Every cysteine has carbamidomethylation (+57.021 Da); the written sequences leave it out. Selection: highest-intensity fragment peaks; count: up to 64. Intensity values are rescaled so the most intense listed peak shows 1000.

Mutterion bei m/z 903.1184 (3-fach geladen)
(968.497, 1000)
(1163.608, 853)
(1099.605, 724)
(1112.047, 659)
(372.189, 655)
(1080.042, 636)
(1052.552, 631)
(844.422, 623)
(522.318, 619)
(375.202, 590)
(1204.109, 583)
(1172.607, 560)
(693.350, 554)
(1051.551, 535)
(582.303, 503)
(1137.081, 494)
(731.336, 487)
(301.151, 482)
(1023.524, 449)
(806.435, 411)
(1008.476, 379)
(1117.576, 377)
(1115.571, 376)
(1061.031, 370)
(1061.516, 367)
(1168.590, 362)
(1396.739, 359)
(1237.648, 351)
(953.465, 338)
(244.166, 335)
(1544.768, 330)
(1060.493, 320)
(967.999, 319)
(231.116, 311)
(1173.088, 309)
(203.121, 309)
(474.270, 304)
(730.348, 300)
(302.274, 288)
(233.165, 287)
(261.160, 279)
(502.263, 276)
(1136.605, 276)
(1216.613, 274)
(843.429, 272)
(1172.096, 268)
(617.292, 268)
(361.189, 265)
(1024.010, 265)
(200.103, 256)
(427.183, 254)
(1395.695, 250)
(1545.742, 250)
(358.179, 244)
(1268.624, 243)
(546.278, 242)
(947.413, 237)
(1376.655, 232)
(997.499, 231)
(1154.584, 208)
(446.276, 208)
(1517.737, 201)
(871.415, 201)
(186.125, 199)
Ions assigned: b3 301.151 | int PLM(ox) 358.179 | b4 372.189 | y4 546.278 | y9++ 582.303 | y5 693.350 | y6 806.435 | y7 953.465 | y18-CH4SO++ 1080.042 | y9-CH4SO 1099.605 | y18++ 1112.047 | y9 1163.608 | y19++ 1168.590 | y20++ 1204.109
Peptide matches:
  TAQAINDFNRGENLPLM(ox)IFANWR | fairly high, 90%
Modifications: oxidation on M17
Calculated mass: 2706.3337 Da
Precursor error: -0.1 ppm
Explained intensity: 29%
Bond coverage: 8 of 22
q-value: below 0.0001
Observed mass: 2706.333 Da

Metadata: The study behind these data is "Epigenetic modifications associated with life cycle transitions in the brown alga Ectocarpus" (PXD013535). Origin (species): Ectocarpus siliculosus. Protease: trypsin. The spectra come from Q Exactive HF-X, and fragmentation was by HCD.